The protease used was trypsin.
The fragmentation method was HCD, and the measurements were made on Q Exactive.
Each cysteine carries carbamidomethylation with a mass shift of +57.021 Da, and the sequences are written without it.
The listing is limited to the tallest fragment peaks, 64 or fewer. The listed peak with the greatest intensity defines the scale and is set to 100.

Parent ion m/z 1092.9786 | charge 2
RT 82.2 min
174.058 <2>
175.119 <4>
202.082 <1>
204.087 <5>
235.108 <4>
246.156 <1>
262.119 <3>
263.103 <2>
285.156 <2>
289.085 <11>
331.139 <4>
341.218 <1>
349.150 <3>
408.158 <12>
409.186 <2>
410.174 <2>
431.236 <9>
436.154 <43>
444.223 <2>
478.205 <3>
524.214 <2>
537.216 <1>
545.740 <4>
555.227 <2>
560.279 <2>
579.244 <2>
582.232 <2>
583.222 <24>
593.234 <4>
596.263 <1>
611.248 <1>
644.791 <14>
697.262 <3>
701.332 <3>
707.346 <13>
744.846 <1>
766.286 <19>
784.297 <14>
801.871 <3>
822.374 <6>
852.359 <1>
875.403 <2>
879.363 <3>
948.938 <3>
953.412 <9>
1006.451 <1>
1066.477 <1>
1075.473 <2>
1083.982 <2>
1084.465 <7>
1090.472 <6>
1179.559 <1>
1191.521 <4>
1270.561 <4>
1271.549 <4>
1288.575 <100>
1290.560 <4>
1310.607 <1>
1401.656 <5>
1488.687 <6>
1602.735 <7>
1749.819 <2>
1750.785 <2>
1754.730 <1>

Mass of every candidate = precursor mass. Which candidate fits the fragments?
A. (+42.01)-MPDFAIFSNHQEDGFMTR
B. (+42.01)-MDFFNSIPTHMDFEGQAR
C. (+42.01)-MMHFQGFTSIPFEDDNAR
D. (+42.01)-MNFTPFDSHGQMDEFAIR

Answer: B ((+42.01)-MDFFNSIPTHMDFEGQAR). Matched ions (b and y): 3 for A, 29 for B, 5 for C and 4 for D.

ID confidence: high, 99%
Peak labels: 174.058 [b1], 175.119 [y1], 202.082 [int(NS)], 235.108 [int(DF-CO)], 246.156 [y2], 262.119 [int(FN)], 263.103 [int(DF)], 289.085 [b2], 331.139 [int(FNS-H2O)], 349.150 [int(FNS)], 408.158 [a3], 409.186 [int(FFN)], 410.174 [int(DFF)], 431.236 [y4], 436.154 [b3], 524.214 [int(DFFN)], 545.740 [y9^2], 555.227 [a4], 560.279 [y5], 582.232 [int(PTHMD)], 583.222 [b4], 596.263 [y10^2], 644.791 [y11^2], 697.262 [b5], 701.332 [y12^2], 707.346 [y6], 744.846 [y13^2], 766.286 [b6-H2O], 784.297 [b6], 801.871 [y14^2], 822.374 [y7], 875.403 [y15^2], 879.363 [b7-H2O], 948.938 [y16^2], 953.412 [y8], 1006.451 [y17^2], 1084.465 [p-NH3^2], 1090.472 [y9], 1191.521 [y10], 1270.561 [y11-H2O], 1271.549 [y11-NH3], 1288.575 [y11], 1401.656 [y12], 1488.687 [y13], 1602.735 [y14], 1754.730 [b14]